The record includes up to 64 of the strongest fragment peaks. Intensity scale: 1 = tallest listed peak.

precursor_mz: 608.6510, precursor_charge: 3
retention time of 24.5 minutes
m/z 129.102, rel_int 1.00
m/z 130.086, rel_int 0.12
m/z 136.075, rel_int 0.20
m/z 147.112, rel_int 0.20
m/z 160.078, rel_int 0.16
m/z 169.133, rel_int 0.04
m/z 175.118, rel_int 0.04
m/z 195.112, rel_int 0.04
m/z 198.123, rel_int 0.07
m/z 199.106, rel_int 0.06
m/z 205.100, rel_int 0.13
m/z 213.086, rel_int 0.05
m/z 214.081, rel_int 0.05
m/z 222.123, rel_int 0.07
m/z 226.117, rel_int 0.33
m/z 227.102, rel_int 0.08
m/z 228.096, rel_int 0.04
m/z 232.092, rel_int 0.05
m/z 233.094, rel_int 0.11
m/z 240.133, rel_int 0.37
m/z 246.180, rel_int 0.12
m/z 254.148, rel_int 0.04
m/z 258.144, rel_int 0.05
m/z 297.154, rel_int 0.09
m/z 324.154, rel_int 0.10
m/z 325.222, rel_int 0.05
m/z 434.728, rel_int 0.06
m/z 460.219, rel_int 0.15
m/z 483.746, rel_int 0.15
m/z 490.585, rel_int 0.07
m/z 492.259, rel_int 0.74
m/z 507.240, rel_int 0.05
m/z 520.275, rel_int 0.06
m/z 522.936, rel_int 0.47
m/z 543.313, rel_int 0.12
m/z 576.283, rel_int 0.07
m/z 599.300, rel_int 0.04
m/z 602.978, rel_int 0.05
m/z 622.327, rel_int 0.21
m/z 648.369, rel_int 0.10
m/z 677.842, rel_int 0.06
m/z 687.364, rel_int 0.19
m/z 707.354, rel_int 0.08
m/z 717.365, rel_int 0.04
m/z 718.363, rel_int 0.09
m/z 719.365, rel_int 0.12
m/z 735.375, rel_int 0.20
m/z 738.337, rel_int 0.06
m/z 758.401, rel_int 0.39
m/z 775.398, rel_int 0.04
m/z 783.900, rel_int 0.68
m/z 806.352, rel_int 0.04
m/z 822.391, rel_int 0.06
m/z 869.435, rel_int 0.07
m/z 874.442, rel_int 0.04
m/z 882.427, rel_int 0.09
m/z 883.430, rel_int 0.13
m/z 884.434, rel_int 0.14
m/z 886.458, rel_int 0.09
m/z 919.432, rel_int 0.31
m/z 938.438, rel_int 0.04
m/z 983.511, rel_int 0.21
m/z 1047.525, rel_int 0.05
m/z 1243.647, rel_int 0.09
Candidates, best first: {"EKPPEPVKPDVTSSGEK": "very strong, 99%"}
Monoisotopic mass: 1822.9313 Da; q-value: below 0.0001; From protein: Cysteine and histidine-rich domain-containing protein 1 (CHORDC1, A0A671VPM1); Taxon: Sparus aurata; Observed mass: 1822.931 Da
Ion assignments: y1-H2O = 129.102; y15^2 = 783.900; y15^3 = 522.936; b2-H2O = 240.133; y9 = 919.432; y12^2 = 622.327; y14^2 = 735.375; y1 = 147.112; y9^2 = 460.219; y1-NH3 = 130.086; internal-PPE = 324.154; internal-PPEPVK = 648.369; y12 = 1243.647; y7 = 707.354; y14^3 = 490.585; y13-H2O^2 = 677.842; internal-PPEPV = 520.275; internal-PVK = 325.222; y10 = 1047.525; internal-SSG = 232.092; y5 = 507.240; internal-SSG-H2O = 214.081; precursor-NH3^3 = 602.978; b2 = 258.144

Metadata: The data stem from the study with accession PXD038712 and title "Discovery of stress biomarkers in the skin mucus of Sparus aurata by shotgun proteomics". The material is from Sparus aurata. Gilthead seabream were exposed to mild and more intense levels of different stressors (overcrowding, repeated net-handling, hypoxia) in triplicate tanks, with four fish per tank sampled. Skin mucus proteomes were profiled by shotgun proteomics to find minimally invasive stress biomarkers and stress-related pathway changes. Conditions of this sample: material: skin mucus; treatment: hypoxia. Proteolysis was carried out with trypsin. Instrument of acquisition: Q Exactive.